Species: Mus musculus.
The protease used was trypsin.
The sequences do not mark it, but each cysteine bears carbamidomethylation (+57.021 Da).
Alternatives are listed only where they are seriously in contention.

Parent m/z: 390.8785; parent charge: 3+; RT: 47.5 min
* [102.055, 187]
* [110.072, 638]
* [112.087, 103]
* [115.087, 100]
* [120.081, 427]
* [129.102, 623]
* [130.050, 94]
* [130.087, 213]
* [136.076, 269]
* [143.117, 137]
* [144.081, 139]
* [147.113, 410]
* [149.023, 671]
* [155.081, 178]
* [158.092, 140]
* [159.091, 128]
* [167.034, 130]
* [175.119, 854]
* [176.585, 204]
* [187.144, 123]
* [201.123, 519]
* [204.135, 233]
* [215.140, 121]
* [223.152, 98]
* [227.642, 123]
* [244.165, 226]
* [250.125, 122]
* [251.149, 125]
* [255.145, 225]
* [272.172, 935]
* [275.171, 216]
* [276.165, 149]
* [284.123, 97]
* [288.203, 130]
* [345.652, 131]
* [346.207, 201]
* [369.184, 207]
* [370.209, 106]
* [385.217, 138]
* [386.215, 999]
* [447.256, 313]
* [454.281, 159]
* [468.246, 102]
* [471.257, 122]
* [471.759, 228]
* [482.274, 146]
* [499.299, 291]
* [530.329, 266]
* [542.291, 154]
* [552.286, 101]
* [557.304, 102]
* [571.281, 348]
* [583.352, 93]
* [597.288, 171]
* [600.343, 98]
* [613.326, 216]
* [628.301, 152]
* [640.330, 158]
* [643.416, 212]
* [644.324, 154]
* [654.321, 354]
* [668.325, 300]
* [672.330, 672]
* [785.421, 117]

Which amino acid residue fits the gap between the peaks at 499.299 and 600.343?
Observed difference: 101.044. Matching residue: threonine (T). Residue mass: 101.048.

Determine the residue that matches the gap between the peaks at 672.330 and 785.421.
The gap comes to 113.091. The residue that fits is leucine or isoleucine (L/I), residue mass 113.084.

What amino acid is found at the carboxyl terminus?
The residue is arginine (R).

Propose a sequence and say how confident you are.
1. DIRGETLNPR (confidence 99%)

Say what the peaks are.
102.055: imm. E | 112.087: imm. R-NH3 | 158.092: y1-NH3 | 175.119: y1 | 201.123: a2 | 255.145: y2-NH3 | 272.172: y2 | 369.184: y3-NH3 | 385.217: b3 | 386.215: y3 | 471.759: y8++ | 482.274: y4-NH3 | 499.299: y4 | 571.281: b5 | 600.343: y5 | 654.321: b6-H2O | 672.330: b6 | 785.421: b7

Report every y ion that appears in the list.
y1, y2, y3, y4, y5 and y8.

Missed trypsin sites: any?
1, on the C-terminal side of R3.

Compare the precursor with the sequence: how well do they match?
The deviation from the calculated m/z of 390.8790 is -1.4 ppm.